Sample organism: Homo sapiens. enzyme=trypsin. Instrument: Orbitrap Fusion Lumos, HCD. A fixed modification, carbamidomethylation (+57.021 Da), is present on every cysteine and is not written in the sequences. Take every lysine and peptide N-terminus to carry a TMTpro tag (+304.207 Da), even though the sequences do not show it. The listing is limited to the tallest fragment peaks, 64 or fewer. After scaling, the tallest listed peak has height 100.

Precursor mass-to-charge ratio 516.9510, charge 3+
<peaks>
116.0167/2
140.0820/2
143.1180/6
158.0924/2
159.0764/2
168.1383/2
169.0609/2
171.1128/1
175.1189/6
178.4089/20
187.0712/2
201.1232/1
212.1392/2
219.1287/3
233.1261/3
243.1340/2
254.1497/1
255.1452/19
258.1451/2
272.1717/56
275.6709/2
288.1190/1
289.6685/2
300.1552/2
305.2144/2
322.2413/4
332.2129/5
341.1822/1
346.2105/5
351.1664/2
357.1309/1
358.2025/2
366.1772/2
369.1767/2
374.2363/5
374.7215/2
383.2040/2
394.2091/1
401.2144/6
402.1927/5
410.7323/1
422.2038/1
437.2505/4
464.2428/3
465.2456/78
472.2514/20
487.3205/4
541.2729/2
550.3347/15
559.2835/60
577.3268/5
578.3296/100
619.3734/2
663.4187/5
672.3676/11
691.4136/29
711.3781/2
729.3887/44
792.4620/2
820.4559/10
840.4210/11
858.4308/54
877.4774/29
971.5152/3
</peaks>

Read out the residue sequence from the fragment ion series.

For the precursor at m/z 516.9510 in charge state 3+, the neutral mass is 1547.831 Da.

y series from the C-terminal end, starting value H2O + H+ (19.018):
y1 175.1189: +156.1011 = R
y2 272.1717: +97.0528 = P
y3 401.2144: +129.0427 = E
y4 472.2514: +71.0370 = A
y5 559.2835: +87.0321 = S
y6 672.3676: +113.0841 = L/I
y7 729.3887: +57.0211 = G
y8 858.4308: +129.0421 = E
y9 971.5152: +113.0844 = L/I
Taking the last y ion from MH+ leaves 577.32 = perhaps C(+57.02) + L/I, or S + W, after taking off the terminal +304.21 (order unknown)

We read the b series from the N-terminus, starting from a proton (1.007):
b1 465.2456: +464.2383 = C(+57.02) with the terminal +304.21
b2 578.3296: +113.0840 = L/I
b3 691.4136: +113.0840 = L/I
b4 820.4559: +129.0423 = E
b5 877.4774: +57.0215 = G

The matched sequence, CLIEGLSAEPR, has a theoretical mass of 1547.830 Da. The ladders do not distinguish L from I.

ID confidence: confident, 99%
Fragment matches: 175.1189 (y1) | 272.1717 (y2) | 401.2144 (y3) | 472.2514 (y4) | 559.2835 (y5) | 672.3676 (y6) | 729.3887 (y7) | 858.4308 (y8) | 971.5152 (y9) | 465.2456 (b1) | 578.3296 (b2) | 691.4136 (b3) | 820.4559 (b4) | 877.4774 (b5) | 158.0924 (y1-17) | 255.1452 (y2-17) | 383.2040 (y3-18) | 541.2729 (y5-18) | 711.3781 (y7-18) | 840.4210 (y8-18) | 437.2505 (a1) | 550.3347 (a2) | 663.4187 (a3) | 792.4620 (a4) | 143.1180 (int(GL-28)) | 159.0764 (int(SA)) | 169.0609 (int(EG-18)) | 171.1128 (int(GL)) | 187.0712 (int(EG)) | 201.1232 (int(LS)) | 243.1340 (int(IE)) | 258.1451 (int(GLS)) | 288.1190 (int(SAE)) | 300.1552 (int(IEG)) | 305.2144 (cleaved tag)